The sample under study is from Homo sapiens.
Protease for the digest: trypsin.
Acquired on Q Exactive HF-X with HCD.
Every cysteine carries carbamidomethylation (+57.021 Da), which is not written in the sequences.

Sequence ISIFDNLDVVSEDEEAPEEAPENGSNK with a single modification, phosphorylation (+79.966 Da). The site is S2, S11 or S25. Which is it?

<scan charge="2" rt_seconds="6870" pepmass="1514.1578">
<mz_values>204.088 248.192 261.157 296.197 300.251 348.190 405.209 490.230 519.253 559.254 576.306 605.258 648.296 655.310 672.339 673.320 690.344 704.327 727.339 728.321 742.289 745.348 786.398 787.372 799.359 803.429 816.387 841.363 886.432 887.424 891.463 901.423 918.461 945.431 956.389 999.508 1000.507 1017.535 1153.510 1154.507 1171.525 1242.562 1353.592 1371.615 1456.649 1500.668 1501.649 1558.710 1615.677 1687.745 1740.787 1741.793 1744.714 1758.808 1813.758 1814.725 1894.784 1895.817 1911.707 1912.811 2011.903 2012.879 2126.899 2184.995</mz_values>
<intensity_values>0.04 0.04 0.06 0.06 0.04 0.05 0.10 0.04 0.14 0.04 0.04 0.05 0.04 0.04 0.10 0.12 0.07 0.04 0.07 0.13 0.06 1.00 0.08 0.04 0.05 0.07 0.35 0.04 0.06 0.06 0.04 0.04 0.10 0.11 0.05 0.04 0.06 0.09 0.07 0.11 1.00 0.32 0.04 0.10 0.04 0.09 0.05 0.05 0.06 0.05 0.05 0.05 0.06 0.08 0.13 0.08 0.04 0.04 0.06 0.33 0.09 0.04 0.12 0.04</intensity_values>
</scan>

The modification lies on S11, hence ISIFDNLDVVS(ph)EDEEAPEEAPENGSNK. The observation of b6+ at 690.344, b8+ at 918.461 and b9+ at 1017.535 is consistent with S11 and inconsistent with S2. On the basis of y7+ at 745.348, y8+ at 816.387 and y11+ at 1171.525, the site that fits is S11, not S25.

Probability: 99%
Interpreted peaks: y2+ (261.157); y3+ (348.190); y4+ (405.209); y5+ (519.253); y6+ (648.296); y7+ (745.348); y8+ (816.387); y9+ (945.431); y11+ (1171.525); y12+ (1242.562); y13+ (1371.615); y14+ (1500.668); y15+ (1615.677); y16+ (1744.714); y17+ (1911.707); b5+ (576.306); b6+ (690.344); b7+ (803.429); b8+ (918.461); b9+ (1017.535); y7-H2O+ (727.339); y7-NH3+ (728.321); y8-NH3+ (799.359); y11-H2O+ (1153.510); y11-NH3+ (1154.507); y13-H2O+ (1353.592); y17-H3PO4+ (1813.758); y18-H3PO4+ (1912.811); y19-H3PO4+ (2011.903); y20-H3PO4+ (2126.899); b3-H2O+ (296.197); b6-H2O+ (672.339); b6-NH3+ (673.320); b7-NH3+ (786.398); b8-NH3+ (901.423); b9-H2O+ (999.508); b9-NH3+ (1000.507); b14-H3PO4+ (1558.710); b16-H3PO4+ (1758.808); b20-H3PO4+ (2184.995); internal IFDN (490.230)